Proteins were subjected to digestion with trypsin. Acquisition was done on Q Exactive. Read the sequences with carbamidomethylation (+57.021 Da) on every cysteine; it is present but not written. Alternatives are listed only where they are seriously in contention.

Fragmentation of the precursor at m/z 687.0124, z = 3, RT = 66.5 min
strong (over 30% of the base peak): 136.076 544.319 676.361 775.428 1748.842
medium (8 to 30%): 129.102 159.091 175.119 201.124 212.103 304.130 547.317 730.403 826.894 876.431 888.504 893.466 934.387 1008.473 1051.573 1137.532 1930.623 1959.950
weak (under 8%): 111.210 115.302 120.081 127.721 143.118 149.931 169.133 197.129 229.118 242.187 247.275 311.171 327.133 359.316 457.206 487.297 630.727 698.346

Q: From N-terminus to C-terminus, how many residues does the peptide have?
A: 19 amino acid residues.

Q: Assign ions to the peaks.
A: 175.119: y1, 487.297: y4, 544.319: y5, 730.403: y6, 893.466: y7, 1137.532: y9, 1748.842: y16, 1959.950: y18, 197.129: b2, 311.171: b3, 876.431: y7-NH3, 169.133: a2, 201.124: TV internal, 212.103: PN internal, 229.118: VE internal, 136.076: imm. Y, 159.091: imm. W

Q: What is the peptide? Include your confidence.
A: VPNPSGLGTVEDYWGPSKR
Probability correct: 99%
Not ruled out: nothing close
Likely also present: ASYYIVEASLTR (2+), giving 547.317: y5, 676.361: y6, 775.428: y7, 1051.573: y9